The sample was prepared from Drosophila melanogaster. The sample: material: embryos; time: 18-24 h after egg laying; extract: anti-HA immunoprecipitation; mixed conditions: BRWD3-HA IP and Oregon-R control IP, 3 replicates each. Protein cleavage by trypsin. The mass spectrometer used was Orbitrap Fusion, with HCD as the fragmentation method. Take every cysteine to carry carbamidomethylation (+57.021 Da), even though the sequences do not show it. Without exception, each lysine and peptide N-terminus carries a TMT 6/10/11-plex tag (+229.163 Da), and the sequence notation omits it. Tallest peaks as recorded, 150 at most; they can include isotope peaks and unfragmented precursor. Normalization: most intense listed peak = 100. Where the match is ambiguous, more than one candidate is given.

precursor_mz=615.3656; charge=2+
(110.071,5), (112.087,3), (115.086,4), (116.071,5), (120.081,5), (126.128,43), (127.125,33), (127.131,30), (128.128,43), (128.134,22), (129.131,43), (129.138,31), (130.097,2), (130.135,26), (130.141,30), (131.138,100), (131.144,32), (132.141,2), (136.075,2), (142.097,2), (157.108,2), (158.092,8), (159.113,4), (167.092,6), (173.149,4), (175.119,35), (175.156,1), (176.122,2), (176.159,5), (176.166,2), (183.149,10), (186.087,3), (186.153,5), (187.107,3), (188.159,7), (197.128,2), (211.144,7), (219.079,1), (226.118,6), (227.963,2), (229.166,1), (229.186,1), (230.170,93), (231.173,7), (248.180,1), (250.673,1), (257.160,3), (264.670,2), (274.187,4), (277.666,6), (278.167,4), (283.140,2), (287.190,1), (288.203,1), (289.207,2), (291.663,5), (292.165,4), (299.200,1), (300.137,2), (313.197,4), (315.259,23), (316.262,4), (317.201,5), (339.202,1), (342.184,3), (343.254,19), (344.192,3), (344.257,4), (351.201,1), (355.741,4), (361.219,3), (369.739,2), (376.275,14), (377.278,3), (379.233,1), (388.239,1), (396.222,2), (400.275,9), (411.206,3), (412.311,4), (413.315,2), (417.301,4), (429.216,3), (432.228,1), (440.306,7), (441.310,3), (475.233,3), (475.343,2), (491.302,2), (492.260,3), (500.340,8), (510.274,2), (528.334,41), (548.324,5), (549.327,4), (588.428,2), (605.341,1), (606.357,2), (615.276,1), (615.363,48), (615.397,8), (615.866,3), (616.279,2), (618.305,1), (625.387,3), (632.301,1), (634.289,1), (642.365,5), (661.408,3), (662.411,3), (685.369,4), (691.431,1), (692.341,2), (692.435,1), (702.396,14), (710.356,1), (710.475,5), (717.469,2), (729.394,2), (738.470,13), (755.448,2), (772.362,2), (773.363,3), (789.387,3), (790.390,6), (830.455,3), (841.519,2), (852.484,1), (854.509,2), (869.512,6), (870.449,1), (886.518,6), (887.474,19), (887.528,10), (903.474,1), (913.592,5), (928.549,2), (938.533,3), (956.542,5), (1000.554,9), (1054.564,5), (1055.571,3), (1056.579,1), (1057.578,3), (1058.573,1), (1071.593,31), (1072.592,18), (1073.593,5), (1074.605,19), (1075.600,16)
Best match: IGQPIMSVR
Reliability: 99%
Mods: only the fixed ones; Chemical formula: C51[13C]4H97N14[15N]O14S; Calculated mass: 1228.7165 Da; Precursor error: +0.1 ppm; Protein's organism: Drosophila melanogaster; Measured neutral mass: 1228.717 Da; Residues the ladder does not order: none
Labelled peaks: Imm-R-NH3 at 112.087, reporter at 126.128, reporter at 127.125, reporter at 127.131, reporter at 128.128, reporter at 128.134, reporter at 129.131, reporter at 129.138, reporter at 130.135, reporter at 130.141, reporter at 131.138, reporter at 131.144, reporter 13C at 132.141, y1-H2O at 157.108, y1-NH3 at 158.092, y1 at 175.119, y1 13C at 176.122, whole tag at 230.170, whole tag 13C at 231.173, y2-NH3 at 257.160, y2 at 274.187, internal GQP at 283.140, a1 at 315.259, a1 13C at 316.262, internal QPI at 339.202, internal PIM at 342.184, b1 at 343.254, y3-NH3 at 344.192, b1 13C at 344.257, y3 at 361.219, internal GQPI at 396.222, b2 at 400.275, internal PIMS at 429.216, y4-NH3 at 475.233, y4 at 492.260, a3 at 500.340, b3 at 528.334, y5 at 605.341, p-H2O++ at 606.357, p++ at 615.363, p++ 13C at 615.866, b4 at 625.387, y6-NH3 at 685.369, y6 at 702.396, a5 at 710.475, b5 at 738.470, y7 at 830.455, a6 at 841.519, b6-NH3 at 852.484, b6 at 869.512, y8-NH3 at 870.449, y8 at 887.474, a7 at 928.549, b7-H2O at 938.533, b7 at 956.542